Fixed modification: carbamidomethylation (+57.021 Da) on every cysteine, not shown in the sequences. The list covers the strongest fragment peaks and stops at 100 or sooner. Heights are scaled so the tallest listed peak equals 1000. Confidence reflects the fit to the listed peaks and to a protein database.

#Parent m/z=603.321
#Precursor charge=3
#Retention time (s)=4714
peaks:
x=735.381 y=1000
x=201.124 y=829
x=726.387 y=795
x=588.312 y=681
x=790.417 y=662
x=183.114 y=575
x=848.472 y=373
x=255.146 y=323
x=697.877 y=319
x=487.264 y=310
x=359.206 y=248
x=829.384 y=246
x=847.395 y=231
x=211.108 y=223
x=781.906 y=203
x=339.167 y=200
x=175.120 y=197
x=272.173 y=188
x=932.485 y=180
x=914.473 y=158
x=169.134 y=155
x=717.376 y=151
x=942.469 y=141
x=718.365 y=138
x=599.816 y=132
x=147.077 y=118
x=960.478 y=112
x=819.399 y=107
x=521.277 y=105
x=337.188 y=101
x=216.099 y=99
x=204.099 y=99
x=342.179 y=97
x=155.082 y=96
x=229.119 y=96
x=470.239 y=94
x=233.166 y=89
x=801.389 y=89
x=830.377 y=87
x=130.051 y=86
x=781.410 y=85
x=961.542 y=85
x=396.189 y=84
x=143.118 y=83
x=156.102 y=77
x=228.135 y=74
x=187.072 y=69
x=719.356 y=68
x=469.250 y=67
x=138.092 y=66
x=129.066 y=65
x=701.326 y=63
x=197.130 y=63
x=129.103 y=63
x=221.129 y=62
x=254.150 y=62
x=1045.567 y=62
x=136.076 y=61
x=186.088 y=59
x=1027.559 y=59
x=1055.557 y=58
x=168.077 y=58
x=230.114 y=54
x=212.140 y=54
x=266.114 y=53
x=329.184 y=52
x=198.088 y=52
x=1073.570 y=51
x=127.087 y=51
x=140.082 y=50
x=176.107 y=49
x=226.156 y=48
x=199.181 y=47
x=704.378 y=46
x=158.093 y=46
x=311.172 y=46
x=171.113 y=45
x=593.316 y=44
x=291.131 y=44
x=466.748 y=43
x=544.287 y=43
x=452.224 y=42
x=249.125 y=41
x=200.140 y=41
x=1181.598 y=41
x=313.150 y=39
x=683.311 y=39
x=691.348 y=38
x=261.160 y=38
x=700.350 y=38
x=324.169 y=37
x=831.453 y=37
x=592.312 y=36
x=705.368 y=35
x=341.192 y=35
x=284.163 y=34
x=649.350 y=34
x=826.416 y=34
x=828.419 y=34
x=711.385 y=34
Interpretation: unidentified
Neutral mass: 1806.941 Da

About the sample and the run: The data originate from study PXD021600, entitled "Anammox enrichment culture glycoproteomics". The study covers Candidatus Kuenenia stuttgartensis and Candidatus Brocadia sapporoensis. The digesting enzyme was trypsin. Instrument used: Q Exactive. Fragmentation used: HCD.